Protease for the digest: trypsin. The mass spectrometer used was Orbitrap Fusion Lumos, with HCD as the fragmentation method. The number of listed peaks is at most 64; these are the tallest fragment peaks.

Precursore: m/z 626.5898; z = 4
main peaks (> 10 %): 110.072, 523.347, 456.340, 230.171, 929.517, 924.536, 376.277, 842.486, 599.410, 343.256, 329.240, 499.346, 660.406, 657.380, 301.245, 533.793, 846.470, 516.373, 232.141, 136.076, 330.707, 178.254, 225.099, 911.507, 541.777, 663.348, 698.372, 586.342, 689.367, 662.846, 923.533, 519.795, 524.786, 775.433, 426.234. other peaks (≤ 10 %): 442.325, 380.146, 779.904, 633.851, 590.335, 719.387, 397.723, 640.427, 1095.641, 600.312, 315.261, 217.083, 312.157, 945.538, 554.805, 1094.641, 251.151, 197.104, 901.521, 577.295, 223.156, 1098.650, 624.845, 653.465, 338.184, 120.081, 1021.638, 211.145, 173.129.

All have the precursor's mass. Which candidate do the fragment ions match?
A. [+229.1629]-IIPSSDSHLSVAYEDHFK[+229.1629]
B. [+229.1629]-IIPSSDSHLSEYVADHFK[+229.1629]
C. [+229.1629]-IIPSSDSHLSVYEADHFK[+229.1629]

Answer: B
b and y ions that find a matching peak: 15 for A, 20 for B and 16 for C.

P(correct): 99%
Peak labels: 110.072 H immonium, 120.081 F immonium, 136.076 Y immonium, 197.104 SH-CO internal, 211.145 IP internal, 217.083 SE internal, 223.156 HL-CO internal, 225.099 SH internal, 230.171 tag ion, 251.151 HL internal, 315.261 a1, 330.707 y3^2+, 338.184 SHL internal, 343.256 b1, 376.277 y1, 380.146 SEY internal, 456.340 b2, 523.347 y2, 524.786 b8-H2O^2+, 533.793 b8^2+, 554.805 y7^2+, 590.335 b9^2+, 624.845 b10-H2O^2+, 633.851 b10^2+, 640.427 b4, 660.406 y3, 662.846 y9^2+, 663.348 y9^2+ iso1, 689.367 b11-H2O^2+, 698.372 b11^2+, 719.387 y10^2+, 775.433 y4, 779.904 b12^2+, 842.486 b6, 846.470 y5, 901.521 a7, 911.507 b7-H2O, 929.517 b7, 945.538 y6